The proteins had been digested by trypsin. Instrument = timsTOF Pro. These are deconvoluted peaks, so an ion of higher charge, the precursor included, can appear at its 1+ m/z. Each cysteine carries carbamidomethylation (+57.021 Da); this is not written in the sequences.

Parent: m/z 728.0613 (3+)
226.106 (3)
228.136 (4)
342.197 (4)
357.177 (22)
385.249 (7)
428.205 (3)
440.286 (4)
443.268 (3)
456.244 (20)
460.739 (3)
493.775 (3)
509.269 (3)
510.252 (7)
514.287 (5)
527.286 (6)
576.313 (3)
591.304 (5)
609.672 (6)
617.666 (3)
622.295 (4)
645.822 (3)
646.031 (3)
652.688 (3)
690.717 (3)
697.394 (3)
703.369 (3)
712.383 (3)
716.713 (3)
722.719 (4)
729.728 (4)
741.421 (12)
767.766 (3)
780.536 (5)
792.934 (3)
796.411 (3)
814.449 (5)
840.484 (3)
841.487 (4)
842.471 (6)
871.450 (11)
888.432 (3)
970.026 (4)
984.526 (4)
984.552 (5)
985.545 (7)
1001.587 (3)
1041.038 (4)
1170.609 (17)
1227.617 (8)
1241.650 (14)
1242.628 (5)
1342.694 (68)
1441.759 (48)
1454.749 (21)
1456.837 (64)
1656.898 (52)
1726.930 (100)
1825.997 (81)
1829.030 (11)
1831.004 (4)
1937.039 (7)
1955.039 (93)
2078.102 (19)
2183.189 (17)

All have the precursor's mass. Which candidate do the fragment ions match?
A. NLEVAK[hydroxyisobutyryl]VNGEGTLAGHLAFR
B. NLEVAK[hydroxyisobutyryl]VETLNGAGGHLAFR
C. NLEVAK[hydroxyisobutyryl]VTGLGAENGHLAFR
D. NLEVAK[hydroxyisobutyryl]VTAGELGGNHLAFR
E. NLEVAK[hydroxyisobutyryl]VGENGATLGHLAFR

Answer D: NLEVAK[hydroxyisobutyryl]VTAGELGGNHLAFR. Matched fragment ions of the b and y series: 12 for A, 11 for B, 12 for C, 15 for D and 12 for E.

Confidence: good, 90%
Marked peaks:
ion	m/z
y8	871.450
y9	984.526
y11	1170.609
y12	1241.650
y13	1342.694
y14	1441.759
y16	1726.930
y17	1825.997
y18	1955.039
b2	228.136
b3	357.177
b4	456.244
b5	527.286
b6	741.421
b7	840.484
y14-H2O++	712.383
y18-H2O	1937.039
b5-H2O	509.269
b5-NH3	510.252
b11-NH3++	591.304
int. VAK[hydroxyisobutyryl]	385.249
int. EVAK[hydroxyisobutyryl]	514.287